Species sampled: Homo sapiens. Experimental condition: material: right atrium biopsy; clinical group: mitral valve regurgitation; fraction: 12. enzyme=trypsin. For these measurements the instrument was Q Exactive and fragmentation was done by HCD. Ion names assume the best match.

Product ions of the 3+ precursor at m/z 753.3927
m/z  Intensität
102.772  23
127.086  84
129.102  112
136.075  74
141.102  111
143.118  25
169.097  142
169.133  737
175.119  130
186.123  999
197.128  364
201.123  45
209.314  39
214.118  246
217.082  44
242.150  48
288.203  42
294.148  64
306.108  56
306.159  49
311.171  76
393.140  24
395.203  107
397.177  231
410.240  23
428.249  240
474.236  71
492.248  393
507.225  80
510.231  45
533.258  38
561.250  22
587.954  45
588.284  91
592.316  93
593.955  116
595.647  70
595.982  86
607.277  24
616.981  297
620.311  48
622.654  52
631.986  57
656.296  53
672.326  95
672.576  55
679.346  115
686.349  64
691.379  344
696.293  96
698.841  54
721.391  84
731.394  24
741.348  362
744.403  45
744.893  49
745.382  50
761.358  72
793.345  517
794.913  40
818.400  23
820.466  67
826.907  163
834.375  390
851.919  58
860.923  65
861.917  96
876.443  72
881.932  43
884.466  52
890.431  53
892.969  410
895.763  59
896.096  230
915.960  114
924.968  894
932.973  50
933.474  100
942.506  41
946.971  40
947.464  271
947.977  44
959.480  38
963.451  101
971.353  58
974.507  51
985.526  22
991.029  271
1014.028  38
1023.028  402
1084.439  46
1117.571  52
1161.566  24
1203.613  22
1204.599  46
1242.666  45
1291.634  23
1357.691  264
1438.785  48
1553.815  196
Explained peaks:
  129.102 y1-H2O
  136.075 Y immonium
  186.123 a2
  214.118 b2
  294.148 y2
  311.171 b3
  410.240 b4
  428.249 y4-CH4SO
  474.236 y4-H2O
  492.248 y4
  607.277 y5
  745.382 y12++
  794.913 y13-CH4SO++
  818.400 y13-NH3++
  826.907 y13++
  876.443 y14++
  892.969 y15-CH4SO++
  915.960 y15-H2O++
  924.968 y15++
  942.506 y16-CH4SO++
  974.507 y16++
  991.029 y17-CH4SO++
  1014.028 y17-H2O++
  1023.028 y17++
Peptide: NVPVPVYC[+57.0215]RPLVEKDPTM[+15.9949]K
P(correct): 99%
Mods: carbamidomethylation on C8 and oxidation on M18
Formula: C100H164N26O29S2
Precursor mass error: -1.6 ppm
Bonds covered: 9 of 18
From protein: C-Jun-amino-terminal kinase-interacting protein 3 (MAPK8IP3, Q9UPT6)
Residues: 688-706
Species: Homo sapiens